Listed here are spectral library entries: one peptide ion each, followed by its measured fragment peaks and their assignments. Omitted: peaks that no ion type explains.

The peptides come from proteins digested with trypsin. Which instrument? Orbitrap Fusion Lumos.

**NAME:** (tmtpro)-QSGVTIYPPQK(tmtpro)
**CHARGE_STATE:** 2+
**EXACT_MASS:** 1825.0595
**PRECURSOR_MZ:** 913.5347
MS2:
305.214 [11%] <intact tag>; 433.272 [16%] <b1>; 451.321 [18%] <y1>; 520.304 [4%] <b2>; 577.322 [6%] <b3>; 676.384 [7%] <b4>; 676.432 [20%] <y3>; 759.430 [6%] <b5-H2O>;
773.483 [100%] <y4>; 777.439 [28%] <b5>; 862.530 [9%] <a6>; 872.510 [15%] <b6-H2O>; 890.522 [25%] <b6>; 904.527 [5%] <p-H2O²⁺>; 936.544 [16%] <y5>; 1025.597 [8%] <a7>;
1053.590 [41%] <b7>; 1150.677 [7%] <y7>
How sure: 99%

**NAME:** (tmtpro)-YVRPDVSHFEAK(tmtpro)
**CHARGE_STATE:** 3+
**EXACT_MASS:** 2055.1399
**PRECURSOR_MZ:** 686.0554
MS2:
305.215 [72%] <intact tag>; 451.319 [100%] <y1>; 468.268 [72%] <b5²⁺>; 522.356 [93%] <y2>; 629.849 [62%] <b8²⁺>; 680.382 [36%] <p-NH3³⁺>; 767.904 [64%] <b10²⁺>; 798.472 [33%] <y4>;
935.530 [37%] <b5>; 1121.630 [45%] <b7>
How sure: 99%

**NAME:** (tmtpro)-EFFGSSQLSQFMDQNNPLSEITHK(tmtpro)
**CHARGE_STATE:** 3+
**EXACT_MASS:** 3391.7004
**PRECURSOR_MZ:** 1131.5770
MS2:
294.693 [13%] <y2²⁺>; 305.214 [13%] <intact tag>; 434.257 [41%] <b1>; 451.320 [76%] <y1>; 509.795 [15%] <y6²⁺>; 581.325 [38%] <b2>; 588.379 [79%] <y2>; 614.864 [49%] <y8²⁺>;
689.426 [100%] <y3>; 728.394 [38%] <b3>; 784.423 [12%] <y11-NH3²⁺>; 785.414 [32%] <b4>; 802.511 [37%] <y4>; 872.448 [31%] <b5>; 931.557 [23%] <y5>; 959.478 [28%] <b6>;
1018.587 [82%] <y6>; 1069.529 [15%] <b7-H2O>; 1087.537 [67%] <b7>; 1125.899 [18%] <p-NH3³⁺>; 1200.617 [53%] <b8>; 1228.721 [76%] <y8>; 1287.650 [34%] <b9>; 1342.766 [15%] <y9>;
1415.702 [26%] <b10>; 1562.771 [16%] <b11>
How sure: 99%